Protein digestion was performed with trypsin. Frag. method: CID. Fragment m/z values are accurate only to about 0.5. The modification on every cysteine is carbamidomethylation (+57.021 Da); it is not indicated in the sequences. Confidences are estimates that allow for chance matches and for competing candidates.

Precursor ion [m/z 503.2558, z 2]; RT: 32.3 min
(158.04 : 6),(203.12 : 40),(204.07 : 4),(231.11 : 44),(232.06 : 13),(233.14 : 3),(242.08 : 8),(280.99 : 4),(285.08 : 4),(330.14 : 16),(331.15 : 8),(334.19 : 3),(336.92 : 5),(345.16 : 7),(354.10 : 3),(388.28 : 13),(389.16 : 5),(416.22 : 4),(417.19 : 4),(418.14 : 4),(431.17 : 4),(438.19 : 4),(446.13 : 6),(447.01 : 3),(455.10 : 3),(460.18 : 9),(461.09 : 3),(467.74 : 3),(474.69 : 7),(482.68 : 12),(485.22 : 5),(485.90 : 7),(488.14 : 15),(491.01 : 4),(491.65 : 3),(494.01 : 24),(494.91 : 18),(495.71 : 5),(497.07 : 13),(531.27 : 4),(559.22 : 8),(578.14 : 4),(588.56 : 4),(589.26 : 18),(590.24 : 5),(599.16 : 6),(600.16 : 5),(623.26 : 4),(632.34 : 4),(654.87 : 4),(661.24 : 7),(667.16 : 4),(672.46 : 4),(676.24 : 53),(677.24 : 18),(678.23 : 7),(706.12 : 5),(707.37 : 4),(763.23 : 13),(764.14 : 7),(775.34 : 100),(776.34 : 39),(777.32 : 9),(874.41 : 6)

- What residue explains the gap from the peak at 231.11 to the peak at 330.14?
  With a residue mass of 99.07, valine (V) matches the gap of 99.03.

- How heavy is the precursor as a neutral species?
  With 1.00728 as the proton mass, (m/z − 1.00728) × 2 = 1004.497 Da.

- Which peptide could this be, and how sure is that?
  MVVSEDIGR, 99%

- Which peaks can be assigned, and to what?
  158.04 -> y1-NH3; 203.12 -> a2; 231.11 -> b2; 232.06 -> y2; 330.14 -> b3; 345.16 -> y3; 388.28 -> y7^2; 417.19 -> b4; 460.18 -> y4; 461.09 -> y4+i; 494.01 -> p-H2O^2; 589.26 -> y5; 590.24 -> y5+i; 661.24 -> b6; 676.24 -> y6; 677.24 -> y6+i; 775.34 -> y7; 776.34 -> y7+i; 874.41 -> y8

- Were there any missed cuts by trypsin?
  No, none.

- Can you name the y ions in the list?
  y2, y3, y4, y5, y6, y7 and y8.

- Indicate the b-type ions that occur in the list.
  b2, b3, b4 and b6.